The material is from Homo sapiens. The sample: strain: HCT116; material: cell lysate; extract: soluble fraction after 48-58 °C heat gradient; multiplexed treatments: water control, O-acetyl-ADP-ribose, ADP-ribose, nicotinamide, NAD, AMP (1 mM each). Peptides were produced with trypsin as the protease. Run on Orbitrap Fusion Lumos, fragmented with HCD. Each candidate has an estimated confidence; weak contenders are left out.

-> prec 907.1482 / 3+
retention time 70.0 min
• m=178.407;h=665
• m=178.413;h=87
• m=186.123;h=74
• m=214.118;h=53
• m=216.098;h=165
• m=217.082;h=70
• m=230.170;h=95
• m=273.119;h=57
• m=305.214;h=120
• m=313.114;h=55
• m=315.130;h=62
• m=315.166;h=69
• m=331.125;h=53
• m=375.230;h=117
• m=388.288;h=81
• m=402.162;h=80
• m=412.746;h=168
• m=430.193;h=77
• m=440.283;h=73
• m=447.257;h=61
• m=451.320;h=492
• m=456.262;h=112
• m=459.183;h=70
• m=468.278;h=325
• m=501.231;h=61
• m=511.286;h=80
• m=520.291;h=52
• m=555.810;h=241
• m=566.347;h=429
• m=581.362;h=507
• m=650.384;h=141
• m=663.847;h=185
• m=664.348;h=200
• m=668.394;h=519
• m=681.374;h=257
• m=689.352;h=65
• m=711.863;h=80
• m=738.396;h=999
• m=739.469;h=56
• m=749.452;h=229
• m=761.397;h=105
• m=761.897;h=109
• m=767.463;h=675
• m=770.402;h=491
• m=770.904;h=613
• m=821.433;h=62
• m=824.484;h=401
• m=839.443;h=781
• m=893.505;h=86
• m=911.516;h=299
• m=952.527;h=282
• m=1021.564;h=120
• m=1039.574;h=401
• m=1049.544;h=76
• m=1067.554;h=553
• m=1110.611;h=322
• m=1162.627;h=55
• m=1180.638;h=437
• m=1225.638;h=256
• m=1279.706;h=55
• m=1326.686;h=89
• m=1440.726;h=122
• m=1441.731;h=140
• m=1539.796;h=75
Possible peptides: {"(tmtpro)-YISVGSQADTNVIDLTGDDK(tmtpro)": "99%"}
Modifications: a TMTpro tag on the N-terminus and a TMTpro tag on K20
Mass error: +0.7 ppm
Explained intensity: 75%
Protein: Ubiquitin carboxyl-terminal hydrolase 25 (USP25, Q9UHP3)
Measured neutral mass: 2718.423 Da
Order not shown by the fragments: none
Assigned peaks: 451.32 y1+, 566.35 y2+, 681.37 y3+, 738.40 y4+, 839.44 y5+, 952.53 y6+, 1067.55 y7+, 1180.64 y8+, 1279.71 y9+, 468.28 b1+, 581.36 b2+, 668.39 b3+, 767.46 b4+, 824.48 b5+, 911.52 b6+, 1039.57 b7+, 1110.61 b8+, 1225.64 b9+, 1326.69 b10+, 1440.73 b11+, 1539.80 b12+, 664.35 y3-NH3+, 821.43 y5-H2O+, 1049.54 y7-H2O+, 1162.63 y8-H2O+, 650.38 b3-H2O+, 749.45 b4-H2O+, 893.51 b6-H2O+, 1021.56 b7-H2O+, 440.28 a1+, 739.47 a4+, 186.12 int NV-CO, 214.12 int NV, 216.10 int SQ, 217.08 int DT, 273.12 int GSQ, 313.11 int DTN-H2O, 315.13 int QAD, 315.17 int TNV, 331.13 int DTN, 402.16 int SQAD, 430.19 int DTNV, 305.21 cleaved tag, 1441.73 b11+ isotope